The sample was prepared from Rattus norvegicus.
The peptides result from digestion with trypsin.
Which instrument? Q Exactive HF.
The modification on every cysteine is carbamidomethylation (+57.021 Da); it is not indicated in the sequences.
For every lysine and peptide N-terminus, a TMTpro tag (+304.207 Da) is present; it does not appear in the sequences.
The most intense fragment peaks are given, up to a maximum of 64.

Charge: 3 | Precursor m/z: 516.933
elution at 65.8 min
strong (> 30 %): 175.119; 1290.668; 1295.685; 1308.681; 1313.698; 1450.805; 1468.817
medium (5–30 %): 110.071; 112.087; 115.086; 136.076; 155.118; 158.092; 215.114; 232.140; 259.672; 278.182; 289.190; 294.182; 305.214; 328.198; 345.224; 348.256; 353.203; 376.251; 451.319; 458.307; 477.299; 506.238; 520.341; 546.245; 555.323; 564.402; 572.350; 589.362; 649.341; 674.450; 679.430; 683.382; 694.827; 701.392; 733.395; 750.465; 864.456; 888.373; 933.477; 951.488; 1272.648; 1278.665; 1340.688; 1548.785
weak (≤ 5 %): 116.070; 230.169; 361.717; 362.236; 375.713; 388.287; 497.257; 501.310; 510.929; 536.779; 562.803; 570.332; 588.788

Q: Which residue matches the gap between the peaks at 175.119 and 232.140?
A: Peak-to-peak difference 57.021; matches glycine (G), residue mass 57.021.

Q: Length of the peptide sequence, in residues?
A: Peptide length = 10 residues.

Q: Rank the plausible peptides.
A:
- GRS[+79.9663]YENLLGR 0.99

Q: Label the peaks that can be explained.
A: 175.119: y1 | 933.477: y8-H3PO4 | 1548.785: parent | 864.456: y7 | 572.350: y5 | 294.182: b3-H3PO4^2 | 259.672: b2^2 | 158.092: y1-NH3 | 701.392: y6 | 546.245: b6^2 | 345.224: y3 | 232.140: y2 | 458.307: y4 | 136.076: immonium Y | 112.087: immonium R-NH3 | 305.214: cleaved tag | 215.114: y2-NH3 | 555.323: y5-NH3 | 683.382: y6-H2O | 328.198: y3-NH3 | 510.929: parent-H2O^3 | 375.713: b4-H3PO4^2 | 362.236: b1 | 497.257: b6-H3PO4^2 | 501.310: b2-NH3

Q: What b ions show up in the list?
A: b1, b2 and b6.

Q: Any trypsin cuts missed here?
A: Cleavage was missed after R2, for a total of 1.